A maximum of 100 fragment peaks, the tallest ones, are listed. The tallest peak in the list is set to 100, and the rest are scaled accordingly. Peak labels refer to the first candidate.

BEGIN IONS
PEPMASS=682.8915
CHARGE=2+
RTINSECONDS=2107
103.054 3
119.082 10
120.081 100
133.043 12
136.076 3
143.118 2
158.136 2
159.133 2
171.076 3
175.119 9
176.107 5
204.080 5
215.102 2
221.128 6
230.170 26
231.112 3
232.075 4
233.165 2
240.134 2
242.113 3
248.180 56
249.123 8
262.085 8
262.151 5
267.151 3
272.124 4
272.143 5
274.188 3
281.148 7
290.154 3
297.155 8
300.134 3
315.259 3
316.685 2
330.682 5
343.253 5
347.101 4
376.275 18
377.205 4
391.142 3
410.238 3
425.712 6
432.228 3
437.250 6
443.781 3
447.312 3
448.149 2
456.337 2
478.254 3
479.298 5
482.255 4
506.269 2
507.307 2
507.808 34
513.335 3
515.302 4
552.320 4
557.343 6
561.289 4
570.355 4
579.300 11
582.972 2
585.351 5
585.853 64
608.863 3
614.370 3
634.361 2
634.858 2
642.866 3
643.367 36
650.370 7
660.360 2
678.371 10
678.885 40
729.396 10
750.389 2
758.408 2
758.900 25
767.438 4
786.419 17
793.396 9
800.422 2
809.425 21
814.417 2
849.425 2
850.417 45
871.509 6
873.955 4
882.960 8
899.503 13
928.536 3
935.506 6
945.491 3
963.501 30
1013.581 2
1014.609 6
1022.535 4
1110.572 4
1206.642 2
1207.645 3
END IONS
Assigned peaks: 175.119 y1 +R, 274.188 y2 +V, 437.250 y3 +Y, 343.253 b1 +[+229.1629]-I, 456.337 b2 +L, 928.536 b8, 315.259 a1, 136.076 immonium Y, 230.170 tag ion
Proposed peptide: [+229.1629]-ILAAASGDYVR 90%
PTMs: a TMT 6/10/11-plex tag on the N-terminus
Monoisotopic mass: 1363.7663 Da
Explained intensity: 7%
Bonds covered: 5 of 10
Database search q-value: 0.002
Neutral mass: 1363.768 Da
Order not shown by the fragments: A3-D8

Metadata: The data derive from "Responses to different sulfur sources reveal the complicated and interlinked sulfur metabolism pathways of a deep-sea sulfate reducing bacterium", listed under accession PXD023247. The specimen is from Oceanidesulfovibrio marinus. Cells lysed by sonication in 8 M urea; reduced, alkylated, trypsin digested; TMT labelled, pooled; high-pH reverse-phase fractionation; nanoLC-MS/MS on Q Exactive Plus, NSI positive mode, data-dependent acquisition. Sample details: run type: fraction series; strain: CS1; material: cells. Protein digestion was performed with trypsin. Fragment spectra were generated by HCD and measured on Q Exactive Plus.